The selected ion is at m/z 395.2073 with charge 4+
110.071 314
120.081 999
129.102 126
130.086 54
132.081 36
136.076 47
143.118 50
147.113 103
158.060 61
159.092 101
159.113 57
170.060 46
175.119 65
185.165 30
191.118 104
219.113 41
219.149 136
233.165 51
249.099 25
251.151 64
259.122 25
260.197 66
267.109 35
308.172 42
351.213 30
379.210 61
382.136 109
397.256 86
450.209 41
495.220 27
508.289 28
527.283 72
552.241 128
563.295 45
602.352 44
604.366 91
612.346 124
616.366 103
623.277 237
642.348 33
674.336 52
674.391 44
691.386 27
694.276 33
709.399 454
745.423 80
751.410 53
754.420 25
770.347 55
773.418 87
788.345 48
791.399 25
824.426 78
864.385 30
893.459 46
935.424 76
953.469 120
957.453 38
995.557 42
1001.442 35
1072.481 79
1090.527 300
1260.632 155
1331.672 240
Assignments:
m/z 120.081: immonium F
m/z 709.399: y6
m/z 110.071: immonium H
m/z 1090.527: y9
m/z 1331.672: y12
m/z 1260.632: y11
m/z 219.149: a2
m/z 129.102: y1-H2O
m/z 612.346: y5
m/z 953.469: y8
m/z 382.136: internal HED
m/z 191.118: internal FA-CO
m/z 147.113: y1
m/z 397.256: y3
m/z 824.426: y7
m/z 260.197: y2
m/z 251.151: internal LH
m/z 379.210: internal QHL
m/z 130.086: y1-NH3
m/z 563.295: internal PSQHL
m/z 308.172: internal GLH
m/z 219.113: internal FA
m/z 450.209: internal PSQH
m/z 267.109: internal HE
m/z 508.289: y4-NH3
m/z 691.386: y6-H2O
m/z 495.220: internal LHED
m/z 249.099: internal HE-H2O
Assignment: VFAGLHEDPSQHLK [secure]
Monoisotopic mass: 1576.7998 Da
Error: +0.2 ppm
Intensity explained: 65%
Backbone bonds with an ion: 10 of 13
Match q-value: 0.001
Measured neutral mass: 1576.800 Da
Specificity: one end was not made by the enzyme
Residues whose order the peaks leave open: V1-F2, G4-L5, S10-Q11

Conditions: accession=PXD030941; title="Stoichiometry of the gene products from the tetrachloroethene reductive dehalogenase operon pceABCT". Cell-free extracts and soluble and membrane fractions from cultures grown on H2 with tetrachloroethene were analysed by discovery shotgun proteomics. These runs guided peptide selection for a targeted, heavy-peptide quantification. The protease used was trypsin. Mass spectrometer: Orbitrap Exploris 480.